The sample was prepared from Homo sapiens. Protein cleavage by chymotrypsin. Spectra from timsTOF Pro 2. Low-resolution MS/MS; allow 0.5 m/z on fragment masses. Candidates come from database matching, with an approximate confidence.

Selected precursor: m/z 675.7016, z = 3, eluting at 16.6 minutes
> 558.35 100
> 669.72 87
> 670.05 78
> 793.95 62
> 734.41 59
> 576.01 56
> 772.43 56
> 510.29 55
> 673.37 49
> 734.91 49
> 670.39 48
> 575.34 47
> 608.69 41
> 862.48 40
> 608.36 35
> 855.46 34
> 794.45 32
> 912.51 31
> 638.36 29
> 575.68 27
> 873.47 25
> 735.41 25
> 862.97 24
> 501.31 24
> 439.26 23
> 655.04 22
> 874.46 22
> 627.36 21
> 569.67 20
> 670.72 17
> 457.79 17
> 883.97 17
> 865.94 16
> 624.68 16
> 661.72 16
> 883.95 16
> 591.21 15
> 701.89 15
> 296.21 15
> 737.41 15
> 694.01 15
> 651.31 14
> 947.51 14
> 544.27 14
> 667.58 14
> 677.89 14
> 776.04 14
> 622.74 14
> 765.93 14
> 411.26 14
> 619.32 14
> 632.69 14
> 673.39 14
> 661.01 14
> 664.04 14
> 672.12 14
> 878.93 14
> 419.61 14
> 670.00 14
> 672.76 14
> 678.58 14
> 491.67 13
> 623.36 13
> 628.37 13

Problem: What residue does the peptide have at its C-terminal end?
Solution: That is leucine or isoleucine (L/I).

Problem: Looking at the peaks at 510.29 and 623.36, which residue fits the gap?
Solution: Delta = 113.07; match: leucine or isoleucine (L/I) (residue mass 113.08).

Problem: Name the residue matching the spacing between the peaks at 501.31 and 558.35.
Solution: That is a gap of 57.04, so it matches glycine (G) (residue mass 57.02).

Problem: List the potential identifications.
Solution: TTVHAITATQKTVDGPSGKL
Match confidence: very high, 99%

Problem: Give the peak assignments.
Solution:
411.26	a4 or y12^3
439.26	b4
501.31	y5
510.29	b5
558.35	y6
575.34	y17^3
608.69	y18^3
623.36	b6
627.36	b12^2
651.31	y13^2
669.72	prec-H2O^3
673.37	y7
701.89	y14^2
734.41	b14^2
772.43	y8
793.95	y16^2
862.48	y17^2
873.47	y9
883.95	b18^2
947.51	b19^2

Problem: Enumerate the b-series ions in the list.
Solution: b4, b5, b6, b12, b14, b18 and b19.

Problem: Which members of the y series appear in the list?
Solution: y5, y6, y7, y8, y9, y13, y14, y16, y17 and y18.

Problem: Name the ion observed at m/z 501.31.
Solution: The annotation at m/z 501.31 is y5, which stands for the last 5 residues (PSGKL), charge 1+.